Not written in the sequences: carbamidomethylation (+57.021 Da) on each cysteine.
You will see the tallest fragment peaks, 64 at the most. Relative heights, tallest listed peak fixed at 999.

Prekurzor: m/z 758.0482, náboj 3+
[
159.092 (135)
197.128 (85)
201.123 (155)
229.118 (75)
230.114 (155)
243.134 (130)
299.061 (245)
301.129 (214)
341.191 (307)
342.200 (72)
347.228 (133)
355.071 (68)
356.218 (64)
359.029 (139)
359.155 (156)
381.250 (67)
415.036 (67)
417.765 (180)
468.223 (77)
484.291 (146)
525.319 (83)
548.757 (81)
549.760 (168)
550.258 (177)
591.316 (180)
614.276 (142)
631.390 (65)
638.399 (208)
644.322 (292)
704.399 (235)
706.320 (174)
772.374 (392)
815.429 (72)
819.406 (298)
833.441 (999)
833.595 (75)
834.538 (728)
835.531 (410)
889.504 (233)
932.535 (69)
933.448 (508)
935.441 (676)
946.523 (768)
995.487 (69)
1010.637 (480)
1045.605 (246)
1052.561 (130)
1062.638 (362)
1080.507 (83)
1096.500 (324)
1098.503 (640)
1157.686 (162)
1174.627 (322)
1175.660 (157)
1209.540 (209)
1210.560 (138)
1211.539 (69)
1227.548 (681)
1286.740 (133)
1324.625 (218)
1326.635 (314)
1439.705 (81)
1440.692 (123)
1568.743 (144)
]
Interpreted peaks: 201.12 [int(SL)], 229.12 [int(VE)], 243.13 [int(LE)], 342.20 [int(ELV)], 347.23 [y3+], 356.22 [int(LLE)], 468.22 [y7++], 484.29 [y4+], 549.76 [y8++], 550.26 [y8++ M+1], 591.32 [b5+], 614.28 [y9++], 644.32 [y5+], 704.40 [b6+], 772.37 [y6+], 815.43 [b7-H2O+], 833.44 [b7+], 935.44 [y7+], 946.52 [b8+], 1045.61 [b9+], 1080.51 [y8-H2O+], 1098.50 [y8+], 1174.63 [b10+], 1209.54 [y9-H2O+], 1227.55 [y9+], 1326.64 [y10+], 1439.71 [y11+], 1568.74 [y12+]
Peptide: KFDSLLELVEYYQCHSLK, probability 0.99
Mods: only the fixed ones
Elemental formula: C104H158N24O31S
Precursor mass error: -0.8 ppm
Matched intensity: 52%
Organism: Homo sapiens
Neutral mass: 2271.123 Da
Probable co-eluting peptide: YHYELLNYIDLPVLAIHGK [z=3] - 301.13 [b2+], 341.19 [y3+], 638.40 [y6+], 706.32 [b5+], 819.41 [b6+], 933.45 [b7+], 1062.64 [y10+], 1324.63 [b10+]

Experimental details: This sample is of Homo sapiens origin. The sample: run type: fraction series; strain: MHCC97H; material: cells; health: hepatocellular carcinoma; method: Q Exactive, data-dependent LC-MS/MS; fraction: fraction 18. Fragmentation was carried out by HCD.